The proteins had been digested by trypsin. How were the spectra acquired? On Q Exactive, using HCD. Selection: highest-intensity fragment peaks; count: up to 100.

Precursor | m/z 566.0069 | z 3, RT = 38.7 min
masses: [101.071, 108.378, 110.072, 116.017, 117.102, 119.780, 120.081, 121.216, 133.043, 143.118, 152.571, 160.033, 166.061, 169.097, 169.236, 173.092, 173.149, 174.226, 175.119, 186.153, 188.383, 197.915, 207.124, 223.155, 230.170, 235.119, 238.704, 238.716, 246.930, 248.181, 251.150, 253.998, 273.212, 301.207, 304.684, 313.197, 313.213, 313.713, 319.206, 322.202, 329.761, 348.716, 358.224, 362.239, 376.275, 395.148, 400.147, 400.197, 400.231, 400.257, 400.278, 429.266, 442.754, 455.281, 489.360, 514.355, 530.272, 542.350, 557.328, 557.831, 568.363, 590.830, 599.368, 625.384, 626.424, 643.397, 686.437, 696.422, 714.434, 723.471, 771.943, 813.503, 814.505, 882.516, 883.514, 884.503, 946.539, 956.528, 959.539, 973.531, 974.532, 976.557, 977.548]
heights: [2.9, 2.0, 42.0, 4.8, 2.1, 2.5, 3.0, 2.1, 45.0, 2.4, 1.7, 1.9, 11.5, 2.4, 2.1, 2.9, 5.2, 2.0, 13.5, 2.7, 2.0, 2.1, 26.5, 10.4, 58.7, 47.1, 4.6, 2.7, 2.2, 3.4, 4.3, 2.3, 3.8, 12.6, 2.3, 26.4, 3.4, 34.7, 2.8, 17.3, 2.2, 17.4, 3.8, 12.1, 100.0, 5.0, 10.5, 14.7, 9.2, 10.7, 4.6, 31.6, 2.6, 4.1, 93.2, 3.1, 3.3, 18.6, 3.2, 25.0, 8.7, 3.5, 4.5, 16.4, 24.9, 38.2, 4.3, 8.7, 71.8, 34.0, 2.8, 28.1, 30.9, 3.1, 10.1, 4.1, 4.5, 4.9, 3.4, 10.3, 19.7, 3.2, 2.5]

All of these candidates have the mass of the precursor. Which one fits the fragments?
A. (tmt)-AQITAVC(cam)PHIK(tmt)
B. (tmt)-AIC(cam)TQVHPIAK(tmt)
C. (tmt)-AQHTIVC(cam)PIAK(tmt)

Candidate A. Matching the b and y ions to the spectrum gives 13 for A, 2 for B and 3 for C.

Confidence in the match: almost certain
Peak annotations: 101.071 is Imm-Q | 110.072 is Imm-H | 133.043 is Imm-C(cam) | 173.092 is int(TA) | 207.124 is int(PH-CO) | 223.155 is int(HI-CO) | 230.170 is intact tag | 235.119 is int(PH) | 251.150 is int(HI) | 273.212 is a1+ | 301.207 is b1+ | 313.713 is y3++ | 362.239 is y4++ | 376.275 is y1+ | 395.148 is int(C(cam)PH) | 429.266 is b2+ | 489.360 is y2+ | 514.355 is a3+ | 542.350 is b3+ | 625.384 is b4-H2O+ | 626.424 is y3+ | 643.397 is b4+ | 686.437 is a5+ | 696.422 is b5-H2O+ | 714.434 is b5+ | 723.471 is y4+ | 813.503 is b6+ | 973.531 is b7+